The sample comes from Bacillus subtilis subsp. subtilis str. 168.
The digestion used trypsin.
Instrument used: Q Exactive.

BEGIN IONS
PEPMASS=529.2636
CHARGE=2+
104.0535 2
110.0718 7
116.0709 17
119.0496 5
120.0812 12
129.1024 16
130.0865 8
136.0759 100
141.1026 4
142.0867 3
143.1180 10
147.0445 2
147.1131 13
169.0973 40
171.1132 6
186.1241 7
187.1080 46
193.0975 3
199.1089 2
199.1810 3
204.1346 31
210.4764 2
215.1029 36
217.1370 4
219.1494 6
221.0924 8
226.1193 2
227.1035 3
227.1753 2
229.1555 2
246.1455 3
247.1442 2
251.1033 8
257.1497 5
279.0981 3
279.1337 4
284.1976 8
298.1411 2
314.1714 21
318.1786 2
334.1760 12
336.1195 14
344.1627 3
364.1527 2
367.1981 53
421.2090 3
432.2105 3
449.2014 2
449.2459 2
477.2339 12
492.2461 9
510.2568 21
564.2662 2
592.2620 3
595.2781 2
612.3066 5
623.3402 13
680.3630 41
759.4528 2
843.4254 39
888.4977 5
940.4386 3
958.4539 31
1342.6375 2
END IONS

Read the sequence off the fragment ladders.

The precursor, m/z 529.2636 with charge state 2+, has neutral mass 1056.513 Da.

y series, read from the C-terminus, beginning at water plus a proton (19.018):
y1 147.1131: +128.0953 = K
y2 204.1346: +57.0215 = G
y3 367.1981: +163.0635 = Y
y4 510.2568: +143.0587 = E(+14.02)
y5 623.3402: +113.0834 = L/I
y6 680.3630: +57.0228 = G
y7 843.4254: +163.0624 = Y
y8 958.4539: +115.0285 = D
From the last y ion to the whole peptide (MH+): 99.07 = V

For the matched peptide, VDYGLE(+14.02)YGK, the calculated mass is 1056.513 Da. The mass differences alone cannot distinguish L from I.

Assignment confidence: 90%
Fragment assignments:
136.08,immonium Y
367.20,y_3
187.11,a_2
680.36,y_6
843.43,y_7
215.10,b_2
958.45,y_8
204.13,y_2
510.26,y_4
314.17,int(GLE(+14.02))
129.10,y_1-H2O
336.12,int(DYG)
147.11,y_1
623.34,y_5
477.23,int(YGLE(+14.02))
334.18,int(YGL)
143.12,int(GL-CO)
492.25,y_4-H2O
221.09,int(YG)
251.10,int(DY-CO)
130.09,y_1-NH3
186.12,y_2-H2O
171.11,int(GL)
257.15,int(LE(+14.02))
940.44,y_8-H2O
279.10,int(DY)
193.10,int(YG-CO)
229.16,int(LE(+14.02)-CO)
449.20,int(DYGL)
364.15,int(E(+14.02)YG)